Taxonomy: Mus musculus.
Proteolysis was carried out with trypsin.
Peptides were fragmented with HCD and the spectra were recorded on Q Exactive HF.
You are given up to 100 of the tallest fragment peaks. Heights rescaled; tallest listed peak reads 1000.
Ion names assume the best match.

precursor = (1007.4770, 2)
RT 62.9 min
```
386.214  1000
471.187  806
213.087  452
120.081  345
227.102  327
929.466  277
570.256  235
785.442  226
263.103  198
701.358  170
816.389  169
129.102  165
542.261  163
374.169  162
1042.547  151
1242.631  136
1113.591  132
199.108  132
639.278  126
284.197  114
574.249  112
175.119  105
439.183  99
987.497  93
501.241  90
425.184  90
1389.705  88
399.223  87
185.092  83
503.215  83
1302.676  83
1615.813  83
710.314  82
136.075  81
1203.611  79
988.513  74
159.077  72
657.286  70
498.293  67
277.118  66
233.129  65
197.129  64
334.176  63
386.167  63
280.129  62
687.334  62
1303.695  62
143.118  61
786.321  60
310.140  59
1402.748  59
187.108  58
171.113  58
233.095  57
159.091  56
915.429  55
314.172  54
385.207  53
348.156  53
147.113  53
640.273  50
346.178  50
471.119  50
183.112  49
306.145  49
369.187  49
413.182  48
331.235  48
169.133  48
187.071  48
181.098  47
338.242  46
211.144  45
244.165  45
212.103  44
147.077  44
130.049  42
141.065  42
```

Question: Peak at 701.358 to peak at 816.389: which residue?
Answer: The gap amounts to 115.031; the matching residue is aspartate (D) at residue mass 115.027.

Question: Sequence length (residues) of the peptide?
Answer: It contains 18 residues.

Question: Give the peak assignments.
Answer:
- 175.119: y1
- 386.214: y3
- 501.241: y4
- 701.358: y6
- 816.389: y7
- 929.466: y8
- 1042.547: y9
- 1113.591: y10
- 1242.631: y11
- 1389.705: y12
- 1615.813: y14
- 187.071: b2
- 369.187: y3-NH3
- 159.077: a2
- 310.140: internal-PDP
- 314.172: internal-EAI
- 348.156: internal-FEA
- 374.169: internal-PEF
- 439.183: internal-EPDP
- 503.215: internal-PEFE
- 574.249: internal-PEFEA
- 687.334: internal-PEFEAI
- 120.081: F immonium

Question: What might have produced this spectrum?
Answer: {"GEPDPEFEAILDTVDPNR": "99%"}